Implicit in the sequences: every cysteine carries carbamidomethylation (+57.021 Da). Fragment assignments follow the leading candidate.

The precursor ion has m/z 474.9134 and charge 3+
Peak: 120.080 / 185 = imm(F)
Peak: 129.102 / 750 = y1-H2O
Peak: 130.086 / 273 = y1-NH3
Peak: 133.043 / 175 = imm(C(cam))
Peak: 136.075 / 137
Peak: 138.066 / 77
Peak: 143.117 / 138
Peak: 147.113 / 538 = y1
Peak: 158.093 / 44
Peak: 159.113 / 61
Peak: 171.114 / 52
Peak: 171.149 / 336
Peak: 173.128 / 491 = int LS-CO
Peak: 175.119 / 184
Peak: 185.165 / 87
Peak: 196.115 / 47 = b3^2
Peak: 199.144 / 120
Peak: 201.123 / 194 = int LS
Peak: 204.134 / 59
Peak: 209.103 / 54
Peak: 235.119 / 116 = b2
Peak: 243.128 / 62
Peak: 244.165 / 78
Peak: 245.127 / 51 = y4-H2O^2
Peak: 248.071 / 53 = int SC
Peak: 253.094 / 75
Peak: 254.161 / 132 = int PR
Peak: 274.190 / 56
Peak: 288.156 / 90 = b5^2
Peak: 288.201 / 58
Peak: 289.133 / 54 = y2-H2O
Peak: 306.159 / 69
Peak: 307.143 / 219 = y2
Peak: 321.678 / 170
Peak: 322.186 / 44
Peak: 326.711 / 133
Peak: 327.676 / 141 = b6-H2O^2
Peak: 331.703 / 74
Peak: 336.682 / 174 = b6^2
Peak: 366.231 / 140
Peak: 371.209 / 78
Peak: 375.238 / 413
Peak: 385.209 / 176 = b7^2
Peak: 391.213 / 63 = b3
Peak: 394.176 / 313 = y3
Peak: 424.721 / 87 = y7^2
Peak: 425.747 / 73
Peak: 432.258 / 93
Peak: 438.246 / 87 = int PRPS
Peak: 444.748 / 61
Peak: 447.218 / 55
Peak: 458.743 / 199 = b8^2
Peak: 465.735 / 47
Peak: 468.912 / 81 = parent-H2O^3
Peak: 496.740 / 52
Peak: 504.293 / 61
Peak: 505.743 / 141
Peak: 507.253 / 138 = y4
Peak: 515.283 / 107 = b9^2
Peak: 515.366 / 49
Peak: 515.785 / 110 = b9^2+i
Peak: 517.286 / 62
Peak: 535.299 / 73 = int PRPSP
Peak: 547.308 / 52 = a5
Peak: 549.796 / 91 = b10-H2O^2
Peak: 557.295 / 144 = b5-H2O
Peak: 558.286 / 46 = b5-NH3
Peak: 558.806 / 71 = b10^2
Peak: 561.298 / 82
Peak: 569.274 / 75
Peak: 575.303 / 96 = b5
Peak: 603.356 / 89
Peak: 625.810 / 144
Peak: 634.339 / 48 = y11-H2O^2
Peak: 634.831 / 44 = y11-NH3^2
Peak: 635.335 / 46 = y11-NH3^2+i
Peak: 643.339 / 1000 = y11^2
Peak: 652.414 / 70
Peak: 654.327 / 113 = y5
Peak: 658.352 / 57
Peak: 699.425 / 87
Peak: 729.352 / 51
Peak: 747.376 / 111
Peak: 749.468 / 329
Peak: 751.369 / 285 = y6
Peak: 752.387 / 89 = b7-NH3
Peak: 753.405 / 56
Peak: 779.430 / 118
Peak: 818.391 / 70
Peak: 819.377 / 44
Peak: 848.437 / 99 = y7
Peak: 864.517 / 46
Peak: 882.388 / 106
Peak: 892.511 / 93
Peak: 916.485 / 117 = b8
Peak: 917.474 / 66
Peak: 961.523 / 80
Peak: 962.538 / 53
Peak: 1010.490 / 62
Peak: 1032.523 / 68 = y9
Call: HPRPSPPFLSCK
Estimated confidence: 0.99
Close rivals: none
PTMs: only the fixed ones
Calculated mass: 1421.7238 Da
Explained intensity: 58%
Bond coverage: 10 of 11
Taxon: Dicentrarchus labrax
Precursor neutral mass: 1421.718 Da

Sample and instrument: organism=Dicentrarchus labrax. Recorded for this sample: material: blood serum. Proteins were subjected to digestion with trypsin. Analysis was carried out on Orbitrap Exploris 480.